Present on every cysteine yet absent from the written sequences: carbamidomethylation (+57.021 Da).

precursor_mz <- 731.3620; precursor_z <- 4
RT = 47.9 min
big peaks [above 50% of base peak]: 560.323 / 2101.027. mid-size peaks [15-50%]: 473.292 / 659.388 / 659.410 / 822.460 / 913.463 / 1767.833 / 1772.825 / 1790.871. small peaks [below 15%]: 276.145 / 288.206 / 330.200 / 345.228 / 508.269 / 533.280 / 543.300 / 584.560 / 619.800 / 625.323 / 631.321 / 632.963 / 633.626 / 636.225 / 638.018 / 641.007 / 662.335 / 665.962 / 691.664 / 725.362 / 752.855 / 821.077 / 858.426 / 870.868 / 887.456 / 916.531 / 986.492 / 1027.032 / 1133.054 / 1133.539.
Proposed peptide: SVFQAPMGTGTHHAVLSSYEYVSQGLR
Confidence: fairly high
Formula: C129H196N36O40S
Calculated mass: 2921.4130 Da
Share of listed intensity explained: 57%
Backbone bonds with an ion: 9 of 26
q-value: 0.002
Measured neutral mass: 2921.419 Da
Peptide ends: one end was not made by the enzyme
Peaks accounted for:
* 288.206 = y2
* 330.200 = y6(2+)
* 345.228 = y3
* 473.292 = y4
* 533.280 = b5
* 543.300 = y5-17
* 560.323 = y5
* 659.388 = y6
* 752.855 = b15-17(2+)
* 821.077 = y23(3+)
* 822.460 = y7
* 986.492 = b19(2+)
* 1790.871 = b18-18
* 2101.027 = b20

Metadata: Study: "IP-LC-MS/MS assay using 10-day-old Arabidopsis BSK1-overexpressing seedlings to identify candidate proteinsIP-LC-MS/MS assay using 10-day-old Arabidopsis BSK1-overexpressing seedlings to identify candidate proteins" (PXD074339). Taxonomy: Arabidopsis thaliana. Protein cleavage by trypsin. The mass spectrometer used was timsTOF Pro, with CID as the fragmentation method.